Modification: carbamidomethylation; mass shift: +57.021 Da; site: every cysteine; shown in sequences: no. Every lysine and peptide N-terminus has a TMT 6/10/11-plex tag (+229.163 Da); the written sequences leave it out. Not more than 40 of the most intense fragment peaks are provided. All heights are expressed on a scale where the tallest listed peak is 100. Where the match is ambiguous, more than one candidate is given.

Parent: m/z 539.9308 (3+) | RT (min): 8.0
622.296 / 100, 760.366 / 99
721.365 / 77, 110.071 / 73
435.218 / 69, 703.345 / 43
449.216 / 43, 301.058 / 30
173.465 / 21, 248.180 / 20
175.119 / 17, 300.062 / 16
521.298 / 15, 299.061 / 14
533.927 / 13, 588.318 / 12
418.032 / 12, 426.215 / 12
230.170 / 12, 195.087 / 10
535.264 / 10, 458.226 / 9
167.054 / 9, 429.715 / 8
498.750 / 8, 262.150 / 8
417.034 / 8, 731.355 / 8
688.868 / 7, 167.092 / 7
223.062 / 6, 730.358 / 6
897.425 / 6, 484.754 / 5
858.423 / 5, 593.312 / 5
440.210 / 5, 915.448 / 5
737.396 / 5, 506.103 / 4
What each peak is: 175.12 is y1; 535.26 is y4; 622.30 is y5; 721.37 is y6; 858.42 is y7; 429.72 is y7 2+; 915.45 is y8; 458.23 is y8 2+; 588.32 is b4; 703.35 is b5; 760.37 is b6; 897.43 is b7; 449.22 is b7 2+; 498.75 is b8 2+; 440.21 is b7-H2O 2+; 533.93 is parent-H2O 3+; 167.09 is int. GH-CO; 195.09 is int. GH; 110.07 is imm. H; 230.17 is whole tag
Best match: ATGEDGHVSTQMR
Match probability: 99%
PTMs: only the fixed ones; Formula: C62[13C]4H109N20[15N]O24S; Theoretical neutral mass: 1616.7780 Da; Precursor error: -4.6 ppm; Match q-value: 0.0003; From protein: Nucleoporin NDC1 (NDC1, G0S235); Species: Chaetomium thermophilum; Order not fixed by the main ion series: A1-E4, T10-M12

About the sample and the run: Species of origin: Thermochaetoides thermophila. Sample conditions: strain: CGMCC 3.17990; material: mycelium; medium: CCM medium; time: 3 days growth; temperature: 30, 50 and 55 °C mixed in one TMT set; fraction: 4. Protease used: trypsin. Instrument used: Q Exactive Plus. Fragmentation used: HCD.